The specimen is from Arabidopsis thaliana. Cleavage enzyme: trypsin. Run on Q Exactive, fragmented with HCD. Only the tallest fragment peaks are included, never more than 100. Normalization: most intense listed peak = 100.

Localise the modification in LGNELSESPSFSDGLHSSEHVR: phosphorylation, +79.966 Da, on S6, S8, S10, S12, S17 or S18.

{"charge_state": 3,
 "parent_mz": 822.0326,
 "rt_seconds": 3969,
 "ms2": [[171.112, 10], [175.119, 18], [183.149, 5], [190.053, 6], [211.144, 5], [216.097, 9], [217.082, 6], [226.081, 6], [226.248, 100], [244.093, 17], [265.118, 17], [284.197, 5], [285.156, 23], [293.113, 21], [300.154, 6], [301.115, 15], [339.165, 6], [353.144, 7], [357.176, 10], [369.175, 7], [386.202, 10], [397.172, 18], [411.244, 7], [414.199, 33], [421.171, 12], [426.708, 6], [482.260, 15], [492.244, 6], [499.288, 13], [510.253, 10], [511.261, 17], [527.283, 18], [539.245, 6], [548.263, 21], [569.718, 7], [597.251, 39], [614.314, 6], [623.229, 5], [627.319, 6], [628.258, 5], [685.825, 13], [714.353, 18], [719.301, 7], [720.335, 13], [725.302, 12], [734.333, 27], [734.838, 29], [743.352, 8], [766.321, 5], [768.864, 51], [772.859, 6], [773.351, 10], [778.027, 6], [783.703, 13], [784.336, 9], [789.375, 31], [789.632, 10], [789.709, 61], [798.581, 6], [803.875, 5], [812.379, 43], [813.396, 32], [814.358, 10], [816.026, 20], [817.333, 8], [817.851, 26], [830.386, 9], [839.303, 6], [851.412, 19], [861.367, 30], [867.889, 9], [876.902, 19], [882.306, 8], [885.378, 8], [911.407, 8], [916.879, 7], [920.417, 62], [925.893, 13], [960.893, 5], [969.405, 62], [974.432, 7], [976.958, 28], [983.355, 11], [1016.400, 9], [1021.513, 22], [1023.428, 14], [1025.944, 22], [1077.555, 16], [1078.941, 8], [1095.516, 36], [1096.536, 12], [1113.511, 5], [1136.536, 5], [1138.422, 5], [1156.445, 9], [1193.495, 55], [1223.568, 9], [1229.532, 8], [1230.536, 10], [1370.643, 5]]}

The residue carrying it is S10: LGNELSESPS[+79.9663]FSDGLHSSEHVR. Supporting ion data: y14++ at 817.851 and b8+ at 830.386. Fit: S10, not S8. On the basis of y12++ at 685.825, y11+ at 1223.568 and y12+ at 1370.643, the site that fits is S10, not S12. A modification at S10 accounts for y14++ at 817.851, y15++ at 861.367 and y16++ at 925.893, whereas one at S6 does not.

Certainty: 99%
Peak identities:
- b2+, 171.112
- y1+, 175.119
- int. NE-CO, 216.097
- int. SE, 217.082
- int. NE-H2O, 226.081
- int. NE, 244.093
- b3+, 285.156
- int. GNE, 301.115
- int. NEL-H2O, 339.165
- int. NEL, 357.176
- a4+, 386.202
- b4-NH3+, 397.172
- y3+, 411.244
- b4+, 414.199
- a5+, 499.288
- b5-NH3+, 510.253
- y9++, 511.261
- b5+, 527.283
- b6+, 614.314
- y5+, 627.319
- y12++, 685.825
- y6+, 714.353
- y13-H3PO4++, 720.335
- b7+, 743.352
- y14-H3PO4++, 768.864
- y21+++, 784.336
- parent-H3PO4+++, 789.375
- parent-H3PO4+++ 13C, 789.709
- b8-H2O+, 812.379
- parent-H2O+++, 816.026
- y14++, 817.851
- b8+, 830.386
- y7+, 851.412
- y15++, 861.367
- y16-H3PO4++, 876.902
- y16-H2O++, 916.879
- y17-H3PO4++, 920.417
- y16++, 925.893
- y17-NH3++, 960.893
- y17++, 969.405
- y18-H3PO4++, 976.958
- y9+, 1021.513
- y18++, 1025.944
- y10+, 1136.536
- y11+, 1223.568
- y12+, 1370.643